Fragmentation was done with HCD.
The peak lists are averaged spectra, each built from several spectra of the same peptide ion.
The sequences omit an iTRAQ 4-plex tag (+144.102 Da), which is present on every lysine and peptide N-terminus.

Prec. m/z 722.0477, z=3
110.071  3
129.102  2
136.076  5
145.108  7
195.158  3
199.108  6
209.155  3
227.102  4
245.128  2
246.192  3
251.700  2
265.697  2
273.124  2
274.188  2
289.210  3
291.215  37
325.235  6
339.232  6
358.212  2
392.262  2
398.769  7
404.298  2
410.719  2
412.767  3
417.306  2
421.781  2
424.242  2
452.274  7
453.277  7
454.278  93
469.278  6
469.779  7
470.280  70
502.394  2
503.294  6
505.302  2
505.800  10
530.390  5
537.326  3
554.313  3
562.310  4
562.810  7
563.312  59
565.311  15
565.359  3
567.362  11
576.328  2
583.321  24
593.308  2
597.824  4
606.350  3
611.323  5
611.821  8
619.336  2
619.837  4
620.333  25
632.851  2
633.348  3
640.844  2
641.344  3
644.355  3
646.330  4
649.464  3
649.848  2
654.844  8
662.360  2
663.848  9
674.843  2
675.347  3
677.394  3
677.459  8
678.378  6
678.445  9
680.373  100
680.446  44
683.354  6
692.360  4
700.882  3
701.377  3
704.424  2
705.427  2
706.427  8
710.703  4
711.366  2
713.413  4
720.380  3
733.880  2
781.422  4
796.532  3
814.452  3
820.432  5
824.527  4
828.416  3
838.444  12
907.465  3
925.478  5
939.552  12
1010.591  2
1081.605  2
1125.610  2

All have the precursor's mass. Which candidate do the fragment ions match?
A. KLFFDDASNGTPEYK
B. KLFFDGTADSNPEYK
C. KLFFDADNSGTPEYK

C fits best. The counts of b and y ions that match are 20 for A, 14 for B and 24 for C.

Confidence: 99%
Labelled peaks: 680.373 = y4 | 454.278 = y2 | 470.280 = b5++ | 563.312 = b7++ | 291.215 = y1 | 620.333 = b8++ | 583.321 = y3 | 565.311 = y3-H2O | 939.552 = b5 | 838.444 = y6 | 505.800 = b6++ | 663.848 = b9++ | 677.459 = b3 | 654.844 = b9-H2O++ | 611.821 = b8-NH3++ | 145.108 = whole tag | 199.108 = int(TP) | 683.354 = b10-H2O++ | 339.232 = b3++ | 530.390 = b2 | 820.432 = y6-H2O | 925.478 = y7 | 611.323 = b8-H2O++ | 136.076 = Imm-Y | 781.422 = y5 | 824.527 = b4 | 692.360 = b10++ | 227.102 = int(PE) | 649.464 = a3 | 209.155 = b1++ | 412.767 = b4++ | 907.465 = y7-H2O | 796.532 = a4 | 274.188 = y1-NH3 | 1010.591 = b6 | 265.697 = b2++ | 417.306 = b1 | 662.360 = y4-H2O | 1125.610 = b7 | 502.394 = a2 | 410.719 = y6-H2O++ | 733.880 = b11-H2O++